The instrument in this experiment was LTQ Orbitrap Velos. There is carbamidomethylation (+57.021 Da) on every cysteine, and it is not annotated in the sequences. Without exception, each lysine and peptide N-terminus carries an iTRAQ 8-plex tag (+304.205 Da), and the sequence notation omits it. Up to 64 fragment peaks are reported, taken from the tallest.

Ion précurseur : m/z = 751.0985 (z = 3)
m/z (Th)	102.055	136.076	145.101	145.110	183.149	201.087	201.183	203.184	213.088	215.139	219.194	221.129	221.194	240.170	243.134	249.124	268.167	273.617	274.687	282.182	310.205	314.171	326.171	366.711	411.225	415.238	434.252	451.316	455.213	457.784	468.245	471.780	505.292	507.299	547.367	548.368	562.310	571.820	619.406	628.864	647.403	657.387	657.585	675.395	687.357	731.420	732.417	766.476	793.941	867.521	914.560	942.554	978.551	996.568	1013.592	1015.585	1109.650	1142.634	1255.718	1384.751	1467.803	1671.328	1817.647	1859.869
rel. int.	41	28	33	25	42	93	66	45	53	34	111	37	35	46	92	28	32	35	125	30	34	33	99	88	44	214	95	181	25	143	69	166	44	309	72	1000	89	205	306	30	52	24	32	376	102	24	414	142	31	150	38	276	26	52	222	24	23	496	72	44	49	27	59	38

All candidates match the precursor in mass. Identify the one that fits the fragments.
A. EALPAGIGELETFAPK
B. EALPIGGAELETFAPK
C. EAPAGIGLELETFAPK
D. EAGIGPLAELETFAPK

Option D. How many b and y ions does each candidate match? 15 for A, 16 for B, 15 for C and 19 for D.

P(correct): 0.99
Assigned peaks: y2 548.368 | b9 1142.634 | b5 732.417 | b4 675.395 | y3 619.406 | b7 942.554 | b8 1013.592 | y1 451.316 | y5 867.521 | y4 766.476 | y2^2 274.687 | b1 434.252 | AE internal 201.087 | EL internal 243.134 | b3 562.310 | b10 1255.718 | y6 996.568 | a4 647.403 | b12-H2O 1467.803 | b2 505.292 | PLAE internal 411.225 | b11 1384.751 | imm(E) 102.055 | a7 914.560 | TF-CO internal 221.129 | EL-CO internal 215.139 | y3^2 310.205 | LAE internal 314.171 | IGP internal 268.167 | PLA internal 282.182 | TF internal 249.124 | y6-H2O 978.551 | b4-H2O 657.387 | y7 1109.650